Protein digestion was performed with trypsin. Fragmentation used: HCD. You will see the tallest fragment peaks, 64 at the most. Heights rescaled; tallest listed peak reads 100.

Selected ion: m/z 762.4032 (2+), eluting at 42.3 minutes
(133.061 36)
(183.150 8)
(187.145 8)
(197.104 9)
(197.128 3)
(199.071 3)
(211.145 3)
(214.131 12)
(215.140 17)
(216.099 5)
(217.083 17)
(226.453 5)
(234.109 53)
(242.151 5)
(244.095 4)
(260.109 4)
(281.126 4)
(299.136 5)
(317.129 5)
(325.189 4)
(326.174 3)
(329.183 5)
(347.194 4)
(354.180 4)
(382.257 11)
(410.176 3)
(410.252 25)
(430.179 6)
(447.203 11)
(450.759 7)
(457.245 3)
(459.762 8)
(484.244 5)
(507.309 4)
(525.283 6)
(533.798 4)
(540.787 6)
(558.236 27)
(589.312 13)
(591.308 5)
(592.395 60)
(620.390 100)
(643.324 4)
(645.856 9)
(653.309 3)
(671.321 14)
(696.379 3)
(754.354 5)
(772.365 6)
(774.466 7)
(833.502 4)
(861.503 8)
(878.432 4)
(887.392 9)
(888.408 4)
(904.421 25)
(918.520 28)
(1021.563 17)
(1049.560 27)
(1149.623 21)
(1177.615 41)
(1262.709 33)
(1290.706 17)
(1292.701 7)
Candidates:
  GRPVPIPGSGMQLTN (prob. 0.99)
Elemental formula: C65H110N20O20S
Precursor error: -0.5 ppm
Share of listed intensity explained: 87%
Bonds covered: 11 of 14
Measured neutral mass: 1522.792 Da
Order not shown by the fragments: G1-R2, P3-V4, P7-G8
Fragment ions:
mz,ion
133.061,y1
183.150,internal-PI-28
187.145,internal-LT-28
197.104,b2-17
197.128,internal-PV
211.145,internal-PI
214.131,b2
215.140,internal-LT
216.099,y2-18
217.083,y2-17
234.109,y2
242.151,internal-QL
260.109,internal-MQ
299.136,internal-PGSG
317.129,internal-GMQ
329.183,y3-18
347.194,y3
382.257,a4
410.252,b4
430.179,internal-PGSGM
450.759,b10-18(2+)
457.245,y4-18
459.762,b10(2+)
507.309,b5
525.283,b11(2+)
558.236,internal-PGSGMQ
589.312,b12(2+)
592.395,a6
620.390,b6
645.856,b13(2+)
696.379,b14(2+)
774.466,b8
833.502,a9
861.503,b9
887.392,y9-17
904.421,y9
918.520,b10
1021.563,a11
1049.560,b11
1149.623,a12
1177.615,b12
1262.709,a13
1290.706,b13